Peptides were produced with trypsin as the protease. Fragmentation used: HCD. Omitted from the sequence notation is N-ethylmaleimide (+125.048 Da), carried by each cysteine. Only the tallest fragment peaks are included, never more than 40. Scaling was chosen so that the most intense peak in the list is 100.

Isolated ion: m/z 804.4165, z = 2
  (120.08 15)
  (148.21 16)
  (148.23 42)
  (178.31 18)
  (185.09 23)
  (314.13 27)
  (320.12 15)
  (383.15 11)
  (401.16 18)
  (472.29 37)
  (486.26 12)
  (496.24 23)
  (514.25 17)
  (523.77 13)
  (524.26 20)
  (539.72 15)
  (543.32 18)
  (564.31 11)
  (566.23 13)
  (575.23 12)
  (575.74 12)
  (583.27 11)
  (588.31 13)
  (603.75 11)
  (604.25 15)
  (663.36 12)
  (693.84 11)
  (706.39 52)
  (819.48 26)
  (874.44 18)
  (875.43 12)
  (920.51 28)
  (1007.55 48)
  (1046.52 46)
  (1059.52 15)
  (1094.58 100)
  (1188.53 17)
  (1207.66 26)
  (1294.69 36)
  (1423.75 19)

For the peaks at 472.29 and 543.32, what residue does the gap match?
Taking the difference yields 71.03, in agreement with alanine (A), residue mass 71.04.

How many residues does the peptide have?
Length: 15 residues.

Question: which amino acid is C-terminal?
Residue: arginine (R).

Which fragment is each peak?
472.29: y4, 543.32: y5, 706.39: y6, 819.48: y7, 920.51: y8, 1007.55: y9, 1094.58: y10, 1207.66: y11, 1294.69: y12, 1423.75: y13, 185.09: b2, 314.13: b3, 401.16: b4, 514.25: b5, 383.15: b4-H2O, 496.24: b5-H2O, 583.27: b6-H2O

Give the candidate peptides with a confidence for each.
SPESLSSTIYAPLSR
Confidence: 0.99
Runners-up: none close

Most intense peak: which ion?
Assignment for m/z 1094.58: y10, i.e. the last 10 residues (SSTIYAPLSR), charge 1+.

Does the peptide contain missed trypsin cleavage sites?
None present.

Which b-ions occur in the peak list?
b2, b3, b4 and b5.